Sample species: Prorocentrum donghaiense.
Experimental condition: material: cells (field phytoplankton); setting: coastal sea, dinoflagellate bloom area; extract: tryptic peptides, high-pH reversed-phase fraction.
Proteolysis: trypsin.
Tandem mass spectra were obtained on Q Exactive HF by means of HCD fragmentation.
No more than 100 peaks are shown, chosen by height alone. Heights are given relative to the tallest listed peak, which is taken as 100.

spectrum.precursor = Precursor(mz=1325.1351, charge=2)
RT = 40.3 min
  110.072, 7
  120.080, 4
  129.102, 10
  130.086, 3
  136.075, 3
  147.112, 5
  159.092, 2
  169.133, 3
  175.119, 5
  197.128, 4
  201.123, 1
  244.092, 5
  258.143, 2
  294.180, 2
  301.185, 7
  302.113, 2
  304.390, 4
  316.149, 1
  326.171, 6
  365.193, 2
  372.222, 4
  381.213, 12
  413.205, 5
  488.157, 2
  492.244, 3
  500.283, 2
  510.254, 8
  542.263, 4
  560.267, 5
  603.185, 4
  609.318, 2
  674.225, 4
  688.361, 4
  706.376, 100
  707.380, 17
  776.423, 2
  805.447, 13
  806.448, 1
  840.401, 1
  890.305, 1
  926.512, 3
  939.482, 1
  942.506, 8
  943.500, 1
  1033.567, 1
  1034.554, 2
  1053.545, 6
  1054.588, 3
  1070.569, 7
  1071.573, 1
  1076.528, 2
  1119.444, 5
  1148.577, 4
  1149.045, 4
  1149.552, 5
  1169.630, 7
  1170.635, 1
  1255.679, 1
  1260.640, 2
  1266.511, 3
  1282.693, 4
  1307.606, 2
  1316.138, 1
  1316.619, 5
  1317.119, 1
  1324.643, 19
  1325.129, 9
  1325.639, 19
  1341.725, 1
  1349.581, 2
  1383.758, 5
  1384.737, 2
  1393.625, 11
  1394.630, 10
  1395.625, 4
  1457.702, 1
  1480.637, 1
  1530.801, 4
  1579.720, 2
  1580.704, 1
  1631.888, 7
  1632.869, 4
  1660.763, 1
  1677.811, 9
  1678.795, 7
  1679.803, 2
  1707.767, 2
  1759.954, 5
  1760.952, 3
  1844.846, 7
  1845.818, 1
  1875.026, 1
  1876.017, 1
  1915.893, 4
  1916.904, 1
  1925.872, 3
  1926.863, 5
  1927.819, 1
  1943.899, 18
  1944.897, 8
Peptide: NEDEDATDKTFTLVQHVPVESFK [99%]
Elemental formula: C116H177N29O42
Calculated mass: 2648.2606 Da
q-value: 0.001
Order not fixed by the main ion series: N1-E2, D3-E4
Assigned peaks: 706.38 (y6) | 1325.64 (p++ 13C) | 1943.90 (b17) | 707.38 (y6 13C) | 805.45 (y7) | 381.21 (y3) | 129.10 (y1-H2O) | 1325.13 (p++) | 1944.90 (b17 13C) | 510.25 (y4) | 942.51 (y8) | 1169.63 (y10) | 1070.57 (y9) | 1844.85 (b16) | 110.07 (imm H) | 1631.89 (y14) | 1053.55 (y9-NH3) | 326.17 (internal-PVE) | 413.21 (internal-PVES) | 1119.44 (b10) | 1926.86 (b17-NH3) | 244.09 (b2) | 1759.95 (y15) | 1383.76 (y12) | 1316.62 (p-NH3++) | 560.27 (internal-PVESF) | 147.11 (y1) | 603.19 (b5) | 1530.80 (y13) | 1915.89 (a17) | 688.36 (y6-H2O) | 1282.69 (y11) | 120.08 (imm F) | 674.23 (b6) | 197.13 (internal-VP) | 492.24 (y4-H2O) | 1925.87 (b17-H2O) | 130.09 (y1-NH3) | 1266.51 (b11) | 169.13 (internal-VP-CO) | 1760.95 (y15 13C) | 488.16 (b4) | 1579.72 (b14) | 294.18 (y2) | 1707.77 (b15) | 609.32 (y5) | 365.19 (internal-VQH) | 890.31 (b8) | 316.15 (internal-VES) | 806.45 (y7 13C) | 1317.12 (p-NH3++ 13C) | 1316.14 (p-H2O++) | 1916.90 (a17 13C) | 1071.57 (y9 13C) | 1170.64 (y10 13C) | 1876.02 (y16 13C) | 1480.64 (b13) | 1875.03 (y16)